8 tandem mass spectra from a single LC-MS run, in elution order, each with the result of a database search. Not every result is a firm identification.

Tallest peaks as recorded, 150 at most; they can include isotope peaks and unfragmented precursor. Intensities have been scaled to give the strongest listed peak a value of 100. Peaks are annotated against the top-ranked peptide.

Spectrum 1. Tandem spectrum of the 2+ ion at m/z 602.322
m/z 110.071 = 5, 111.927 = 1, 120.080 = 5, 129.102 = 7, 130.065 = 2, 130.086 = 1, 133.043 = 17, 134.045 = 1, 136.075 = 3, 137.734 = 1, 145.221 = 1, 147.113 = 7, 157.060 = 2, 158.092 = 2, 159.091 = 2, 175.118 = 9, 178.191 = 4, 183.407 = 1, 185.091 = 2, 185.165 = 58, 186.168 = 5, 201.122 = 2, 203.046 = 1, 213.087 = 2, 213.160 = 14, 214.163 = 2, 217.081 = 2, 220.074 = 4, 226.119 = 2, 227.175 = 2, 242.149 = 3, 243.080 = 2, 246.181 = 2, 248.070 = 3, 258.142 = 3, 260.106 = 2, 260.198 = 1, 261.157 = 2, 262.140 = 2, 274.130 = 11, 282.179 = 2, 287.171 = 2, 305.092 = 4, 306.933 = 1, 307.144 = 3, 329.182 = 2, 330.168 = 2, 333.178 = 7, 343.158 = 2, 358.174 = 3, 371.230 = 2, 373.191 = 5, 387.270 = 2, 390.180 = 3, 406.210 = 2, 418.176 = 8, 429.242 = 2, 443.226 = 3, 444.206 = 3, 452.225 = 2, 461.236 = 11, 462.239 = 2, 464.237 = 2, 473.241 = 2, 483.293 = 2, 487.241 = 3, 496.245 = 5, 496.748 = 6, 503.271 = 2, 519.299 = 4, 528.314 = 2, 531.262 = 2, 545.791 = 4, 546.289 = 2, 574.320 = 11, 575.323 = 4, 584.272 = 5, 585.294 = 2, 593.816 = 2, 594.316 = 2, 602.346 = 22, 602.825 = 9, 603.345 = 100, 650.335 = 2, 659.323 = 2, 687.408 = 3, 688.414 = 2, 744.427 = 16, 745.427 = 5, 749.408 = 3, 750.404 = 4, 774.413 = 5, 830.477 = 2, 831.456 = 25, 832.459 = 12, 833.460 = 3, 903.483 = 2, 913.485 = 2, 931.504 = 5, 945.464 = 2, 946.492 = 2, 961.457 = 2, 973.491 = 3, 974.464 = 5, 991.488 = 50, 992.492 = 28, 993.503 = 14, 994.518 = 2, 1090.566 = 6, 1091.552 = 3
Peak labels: 129.10 [y1-18] | 130.09 [y1-17] | 133.04 [imm. C(cam)] | 134.05 [imm. C(cam)+i] | 147.11 [y1] | 185.17 [a2] | 186.17 [a2+i] | 213.16 [b2] | 214.16 [b2+i] | 220.07 [internal-C[Carbamidomethyl]S-28] | 227.18 [internal-LL] | 242.15 [internal-LQ] | 248.07 [internal-C[Carbamidomethyl]S] | 258.14 [internal-SGL] | 260.11 [internal-VC[Carbamidomethyl]] | 262.14 [y2] | 305.09 [internal-C[Carbamidomethyl]SG] | 333.18 [y3] | 371.23 [internal-SGLL] | 373.19 [b3] | 418.18 [internal-C[Carbamidomethyl]SGL] | 443.23 [y4-18] | 444.21 [y4-17] | 461.24 [y4] | 462.24 [y4+i] | 487.24 [y9-18^2] | 496.25 [y9^2] | 496.75 [y9^2+i] | 574.32 [y5] | 575.32 [y5+i] | 593.82 [prec-17^2] | 594.32 [prec-17^2+i] | 687.41 [y6] | 688.41 [y6+i] | 744.43 [y7] | 745.43 [y7+i] | 831.46 [y8] | 832.46 [y8+i] | 833.46 [y8+2i] | 974.46 [y9-17] | 991.49 [y9] | 992.49 [y9+i] | 993.50 [y9+2i] | 1090.57 [y10]
Putative IDs: {"LVC[Carbamidomethyl]SGLLQAS[Formyl]K": "fairly confident"}
Monoisotopic mass: 1202.6329 Da
Protein: Prenylcysteine oxidase 1 (PCYOX1, Q9UHG3)

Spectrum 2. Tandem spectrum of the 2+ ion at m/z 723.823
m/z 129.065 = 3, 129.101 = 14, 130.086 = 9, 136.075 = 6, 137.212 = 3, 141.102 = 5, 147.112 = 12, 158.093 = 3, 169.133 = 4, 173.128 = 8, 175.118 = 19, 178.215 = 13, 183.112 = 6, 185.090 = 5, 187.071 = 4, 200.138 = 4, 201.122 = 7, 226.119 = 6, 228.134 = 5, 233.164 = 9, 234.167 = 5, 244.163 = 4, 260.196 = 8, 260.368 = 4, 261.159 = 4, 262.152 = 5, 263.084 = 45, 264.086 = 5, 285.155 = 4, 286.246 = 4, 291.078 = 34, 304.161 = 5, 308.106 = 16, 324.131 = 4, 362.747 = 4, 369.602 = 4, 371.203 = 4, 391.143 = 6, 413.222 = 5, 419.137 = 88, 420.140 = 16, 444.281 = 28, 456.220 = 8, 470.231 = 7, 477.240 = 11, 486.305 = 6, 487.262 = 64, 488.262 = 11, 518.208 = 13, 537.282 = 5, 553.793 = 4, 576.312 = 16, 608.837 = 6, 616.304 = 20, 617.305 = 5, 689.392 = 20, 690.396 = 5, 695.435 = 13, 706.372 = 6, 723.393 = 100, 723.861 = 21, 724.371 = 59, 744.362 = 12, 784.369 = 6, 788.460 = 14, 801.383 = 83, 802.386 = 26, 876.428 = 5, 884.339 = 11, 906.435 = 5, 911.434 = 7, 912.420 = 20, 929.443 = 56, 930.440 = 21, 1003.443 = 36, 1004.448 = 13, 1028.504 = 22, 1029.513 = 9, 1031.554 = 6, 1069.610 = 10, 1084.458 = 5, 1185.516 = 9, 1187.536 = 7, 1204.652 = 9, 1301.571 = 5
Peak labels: 158.09 [y1-17] | 175.12 [y1] | 200.14 [internal-QV-28] | 226.12 [internal-PQ] | 228.13 [internal-QV] | 262.15 [y2] | 263.08 [a2] | 264.09 [a2+i] | 285.16 [internal-VQG] | 291.08 [b2] | 391.14 [a3] | 419.14 [b3] | 420.14 [b3+i] | 456.22 [y8-18^2] | 470.23 [y4-17] | 487.26 [y4] | 488.26 [y4+i] | 518.21 [b4] | 616.30 [y5] | 617.31 [y5+i] | 744.36 [y6] | 801.38 [y7] | 802.39 [y7+i] | 911.43 [y8-18] | 912.42 [y8-17] | 929.44 [y8] | 930.44 [y8+i] | 1028.50 [y9] | 1029.51 [y9+i]
Putative IDs: {"C[Pyro-carbamidomethyl]FQVQGQEPQSR": "leaning"}

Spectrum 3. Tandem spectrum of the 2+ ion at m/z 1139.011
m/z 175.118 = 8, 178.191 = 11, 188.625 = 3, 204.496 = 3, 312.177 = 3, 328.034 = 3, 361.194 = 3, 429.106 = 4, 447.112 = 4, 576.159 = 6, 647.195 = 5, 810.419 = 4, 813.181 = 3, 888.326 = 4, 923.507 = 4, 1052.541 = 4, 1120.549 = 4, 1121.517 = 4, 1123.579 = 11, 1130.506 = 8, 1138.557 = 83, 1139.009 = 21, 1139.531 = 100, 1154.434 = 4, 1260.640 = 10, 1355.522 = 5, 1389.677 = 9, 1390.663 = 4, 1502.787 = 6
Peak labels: 175.12 [y1] | 312.18 [y2] | 429.11 [b4-18] | 447.11 [b4] | 576.16 [b5] | 647.20 [b6] | 810.42 [y6] | 888.33 [b8] | 923.51 [y7] | 1052.54 [y8] | 1123.58 [y9] | 1130.51 [prec-17^2] | 1139.01 [prec^2] | 1154.43 [b10] | 1260.64 [y10] | 1389.68 [y11]
Putative IDs: {"C[Pyro-carbamidomethyl]SSEEAQLEHAELQEQLHR": "leaning"}

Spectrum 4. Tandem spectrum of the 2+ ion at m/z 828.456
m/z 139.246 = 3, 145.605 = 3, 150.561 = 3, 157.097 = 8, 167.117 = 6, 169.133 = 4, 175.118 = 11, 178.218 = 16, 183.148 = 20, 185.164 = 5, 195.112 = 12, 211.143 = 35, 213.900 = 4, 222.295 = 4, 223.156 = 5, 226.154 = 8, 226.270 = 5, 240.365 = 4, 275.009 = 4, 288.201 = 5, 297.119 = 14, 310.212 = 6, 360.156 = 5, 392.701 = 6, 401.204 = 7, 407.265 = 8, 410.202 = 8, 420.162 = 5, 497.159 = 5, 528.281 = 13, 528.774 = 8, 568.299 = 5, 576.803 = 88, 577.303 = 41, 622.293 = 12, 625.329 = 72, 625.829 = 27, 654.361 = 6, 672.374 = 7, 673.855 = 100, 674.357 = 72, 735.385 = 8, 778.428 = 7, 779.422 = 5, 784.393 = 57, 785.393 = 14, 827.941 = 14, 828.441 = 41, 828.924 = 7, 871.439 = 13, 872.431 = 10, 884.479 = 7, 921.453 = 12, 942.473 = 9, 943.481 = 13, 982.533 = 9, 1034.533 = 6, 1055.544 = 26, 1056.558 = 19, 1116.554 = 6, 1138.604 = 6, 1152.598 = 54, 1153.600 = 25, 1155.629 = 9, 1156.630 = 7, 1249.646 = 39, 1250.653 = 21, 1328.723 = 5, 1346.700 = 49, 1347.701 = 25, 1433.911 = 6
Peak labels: 167.12 [internal-PP-28] | 175.12 [y1] | 183.15 [a2] | 195.11 [internal-PP] | 211.14 [b2] | 310.21 [b3] | 401.20 [internal-LSAE] | 407.27 [b4] | 410.20 [internal-PPSQ] | 528.28 [y10^2] | 576.80 [y11^2] | 577.30 [y11^2+i] | 625.33 [y12^2] | 625.83 [y12^2+i] | 654.36 [y6-18] | 673.86 [y13^2] | 674.36 [y13^2+i] | 1055.54 [y10] | 1152.60 [y11] | 1153.60 [y11+i] | 1249.65 [y12] | 1250.65 [y12+i] | 1346.70 [y13] | 1347.70 [y13+i]
Putative IDs: {"PLVPPPPSQAPLSAER": "fairly confident"}
Monoisotopic mass: 1654.9043 Da
Protein: Striatin-interacting protein 2 (STRIP2, Q9ULQ0)
Peptide ends: one end was not made by the enzyme

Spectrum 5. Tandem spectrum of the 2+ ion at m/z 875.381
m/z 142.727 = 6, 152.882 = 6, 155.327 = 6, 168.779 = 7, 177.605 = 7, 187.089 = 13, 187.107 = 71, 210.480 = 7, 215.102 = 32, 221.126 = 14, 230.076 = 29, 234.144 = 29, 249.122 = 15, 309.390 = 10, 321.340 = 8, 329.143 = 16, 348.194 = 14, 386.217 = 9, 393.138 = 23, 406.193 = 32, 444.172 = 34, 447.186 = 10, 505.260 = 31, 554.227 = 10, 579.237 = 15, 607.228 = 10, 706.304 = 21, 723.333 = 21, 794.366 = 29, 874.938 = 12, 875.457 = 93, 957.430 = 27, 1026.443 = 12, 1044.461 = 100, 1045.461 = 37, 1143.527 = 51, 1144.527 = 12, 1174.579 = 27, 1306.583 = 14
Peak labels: 187.11 [a2] | 215.10 [b2] | 230.08 [internal-ND] | 234.14 [y2] | 329.14 [b3] | 393.14 [internal-NDY] | 406.19 [y4] | 444.17 [b4] | 505.26 [y5] | 579.24 [a5] | 607.23 [b5] | 706.30 [b6] | 723.33 [y6] | 794.37 [y7] | 957.43 [y8] | 1026.44 [y9-18] | 1044.46 [y9] | 1045.46 [y9+i] | 1143.53 [y10] | 1144.53 [y10+i] | 1306.58 [y11]
Putative IDs: {"DVNDYVSYAW[Dioxidation]VGDSK": "fairly confident"}
Monoisotopic mass: 1748.7530 Da
Protein: Inositol polyphosphate 5-phosphatase K (INPP5K, Q9BT40)

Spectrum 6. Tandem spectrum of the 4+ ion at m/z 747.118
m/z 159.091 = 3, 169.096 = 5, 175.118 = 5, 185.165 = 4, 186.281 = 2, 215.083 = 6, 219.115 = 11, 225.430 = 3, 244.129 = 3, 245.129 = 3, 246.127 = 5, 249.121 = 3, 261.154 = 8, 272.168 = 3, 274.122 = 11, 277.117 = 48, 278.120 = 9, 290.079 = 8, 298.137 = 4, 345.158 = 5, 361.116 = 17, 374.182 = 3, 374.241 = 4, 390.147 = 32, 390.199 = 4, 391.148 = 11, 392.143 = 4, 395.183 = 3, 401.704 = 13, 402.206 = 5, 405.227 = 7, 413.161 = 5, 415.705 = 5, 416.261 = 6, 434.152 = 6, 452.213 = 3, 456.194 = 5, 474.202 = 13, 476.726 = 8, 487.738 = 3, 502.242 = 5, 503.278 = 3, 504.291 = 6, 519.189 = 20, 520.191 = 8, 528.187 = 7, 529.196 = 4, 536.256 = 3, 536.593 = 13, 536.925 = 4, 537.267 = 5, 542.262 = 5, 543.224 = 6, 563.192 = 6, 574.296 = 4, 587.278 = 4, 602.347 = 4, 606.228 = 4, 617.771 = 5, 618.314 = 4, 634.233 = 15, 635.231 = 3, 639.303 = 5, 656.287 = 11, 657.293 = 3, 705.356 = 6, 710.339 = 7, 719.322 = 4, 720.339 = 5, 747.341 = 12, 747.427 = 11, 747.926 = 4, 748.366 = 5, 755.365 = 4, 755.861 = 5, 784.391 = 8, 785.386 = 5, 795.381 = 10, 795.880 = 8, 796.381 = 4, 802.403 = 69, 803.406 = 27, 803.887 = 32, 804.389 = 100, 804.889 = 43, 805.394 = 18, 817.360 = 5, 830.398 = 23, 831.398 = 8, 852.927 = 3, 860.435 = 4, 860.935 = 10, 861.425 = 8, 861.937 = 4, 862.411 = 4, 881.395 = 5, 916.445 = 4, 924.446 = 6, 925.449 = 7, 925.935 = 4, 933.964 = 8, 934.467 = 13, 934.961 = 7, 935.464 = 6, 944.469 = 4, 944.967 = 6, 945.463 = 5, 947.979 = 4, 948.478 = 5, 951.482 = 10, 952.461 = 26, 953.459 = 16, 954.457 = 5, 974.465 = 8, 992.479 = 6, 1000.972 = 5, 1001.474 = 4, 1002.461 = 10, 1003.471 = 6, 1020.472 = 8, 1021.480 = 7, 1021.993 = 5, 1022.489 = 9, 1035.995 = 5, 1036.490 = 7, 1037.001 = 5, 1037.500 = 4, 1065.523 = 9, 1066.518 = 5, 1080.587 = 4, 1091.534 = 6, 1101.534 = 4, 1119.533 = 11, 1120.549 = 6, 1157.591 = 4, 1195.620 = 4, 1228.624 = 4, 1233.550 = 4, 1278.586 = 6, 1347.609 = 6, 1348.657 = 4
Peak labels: 159.09 [imm. W] | 175.12 [y1] | 395.18 [internal-WAH] | 401.70 [y7^2] | 402.21 [y7^2+i] | 405.23 [b4] | 416.26 [y3] | 502.24 [internal-PFWA] | 504.29 [b5] | 618.31 [y5] | 639.30 [internal-PFWAH] | 705.36 [y6] | 710.34 [y14-17^2] | 784.39 [y7-18] | 802.40 [y7] | 803.41 [y7+i] | 862.41 [b8] | 925.45 [y17-17^2] | 933.96 [y17^2] | 934.47 [y17^2+i] | 934.96 [y17^2+2i] | 935.46 [y17^2+3i] | 944.47 [y26^3] | 992.48 [a10] | 1002.46 [b10-18] | 1003.47 [b10-18+i] | 1020.47 [b10] | 1021.48 [b10+i] | 1022.49 [b10+2i] | 1036.00 [b20^2] | 1036.49 [b20^2+i] | 1037.00 [b20^2+2i] | 1037.50 [b20^2+3i] | 1101.53 [b11-18] | 1119.53 [b11] | 1157.59 [y11] | 1228.62 [y12] | 1348.66 [y13-17]
Putative IDs: {"GPHLVQS[Formyl]DGTVPFWAHAGNAIPSSDQIR": "leaning", "GPHLVQSDGT[Formyl]VPFWAHAGNAIPSSDQIR": "doubtful"}
Too few site-determining ions to place the modification firmly.
Protein: Protein ERGIC-53 (LMAN1, P49257)

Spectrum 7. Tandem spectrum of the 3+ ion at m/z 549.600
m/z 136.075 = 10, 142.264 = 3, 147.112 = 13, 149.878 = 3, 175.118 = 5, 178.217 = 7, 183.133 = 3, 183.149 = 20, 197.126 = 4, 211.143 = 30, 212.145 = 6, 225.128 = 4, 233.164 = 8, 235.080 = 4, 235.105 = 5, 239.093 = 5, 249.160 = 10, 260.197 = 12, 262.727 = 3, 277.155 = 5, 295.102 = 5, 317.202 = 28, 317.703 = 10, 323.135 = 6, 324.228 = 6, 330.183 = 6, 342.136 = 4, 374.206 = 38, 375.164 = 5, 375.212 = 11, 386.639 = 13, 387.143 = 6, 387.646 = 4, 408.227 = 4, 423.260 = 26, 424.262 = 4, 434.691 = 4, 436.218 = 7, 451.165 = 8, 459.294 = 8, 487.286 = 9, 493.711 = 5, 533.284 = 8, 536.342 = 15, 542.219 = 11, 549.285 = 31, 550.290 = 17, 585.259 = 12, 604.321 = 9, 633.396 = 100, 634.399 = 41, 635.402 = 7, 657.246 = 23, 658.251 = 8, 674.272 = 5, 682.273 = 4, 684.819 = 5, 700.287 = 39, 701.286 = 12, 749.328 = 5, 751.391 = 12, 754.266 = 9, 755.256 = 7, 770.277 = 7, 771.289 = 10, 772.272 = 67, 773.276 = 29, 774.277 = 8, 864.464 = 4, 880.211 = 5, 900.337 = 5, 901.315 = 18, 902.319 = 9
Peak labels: 136.08 [imm. Y] | 147.11 [y1] | 183.15 [internal-IP-28] | 211.14 [internal-IP] | 212.15 [internal-IP+i] | 233.16 [a2] | 249.16 [internal-LY-28] | 260.20 [y2] | 277.16 [internal-LY] | 317.20 [y5^2] | 317.70 [y5^2+i] | 324.23 [internal-IPL] | 374.21 [internal-PLY] | 375.21 [internal-PLY+i] | 423.26 [y3] | 424.26 [y3+i] | 536.34 [y4] | 542.22 [b4] | 633.40 [y5] | 634.40 [y5+i] | 635.40 [y5+2i] | 657.25 [b5] | 658.25 [b5+i] | 684.82 [y11-18^2] | 754.27 [b6-18] | 772.27 [b6] | 773.28 [b6+i] | 774.28 [b6+2i] | 901.32 [b7] | 902.32 [b7+i]
Putative IDs: {"LFQEDDEIPLYLK with an aluminium ion in place of three protons (+23.958 Da); the site is not settled": "fairly confident"}
Protein: Cytochrome c oxidase subunit 7A2, mitochondrial (COX7A2, P14406)

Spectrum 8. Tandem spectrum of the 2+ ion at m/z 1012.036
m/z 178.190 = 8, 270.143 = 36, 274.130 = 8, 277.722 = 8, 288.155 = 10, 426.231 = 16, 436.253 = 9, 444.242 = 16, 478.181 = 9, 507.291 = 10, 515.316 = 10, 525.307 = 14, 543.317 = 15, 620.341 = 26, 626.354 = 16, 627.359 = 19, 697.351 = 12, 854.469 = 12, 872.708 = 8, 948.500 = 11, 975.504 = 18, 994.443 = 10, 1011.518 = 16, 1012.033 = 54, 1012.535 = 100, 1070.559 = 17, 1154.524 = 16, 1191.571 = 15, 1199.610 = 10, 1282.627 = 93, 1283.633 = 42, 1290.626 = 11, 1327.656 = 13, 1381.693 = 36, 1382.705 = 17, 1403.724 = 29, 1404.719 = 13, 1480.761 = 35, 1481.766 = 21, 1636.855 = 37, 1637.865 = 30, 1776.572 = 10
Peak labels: 270.14 [b3-18] | 288.16 [b3] | 426.23 [b5-18] | 436.25 [y4] | 444.24 [b5] | 515.32 [a6] | 525.31 [b6-18] | 543.32 [b6] | 620.34 [y6] | 1012.03 [prec^2] | 1012.54 [prec^2+i] | 1070.56 [y10] | 1191.57 [b12] | 1282.63 [y12] | 1283.63 [y12+i] | 1381.69 [y13] | 1382.71 [y13+i] | 1403.72 [b14] | 1404.72 [b14+i] | 1480.76 [y14] | 1481.77 [y14+i] | 1636.86 [y16] | 1637.87 [y16+i]
Putative IDs: {"SSLVGVVVPDTDVLPSFAAK with a sodium ion in place of a proton (+21.982 Da) (unlocalised)": "fairly confident"}
Protein: Long-chain-fatty-acid--CoA ligase 5 (ACSL5, Q9ULC5)

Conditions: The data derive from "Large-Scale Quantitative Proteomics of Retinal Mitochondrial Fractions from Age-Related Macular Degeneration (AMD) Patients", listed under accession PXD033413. Sample: Homo sapiens. Sample details: material: retinal pigment epithelium, organelle-enriched fraction; clinical group: early AMD (Minnesota Grading System stage 2). Proteolysis: trypsin. MS used: Orbitrap Fusion Lumos.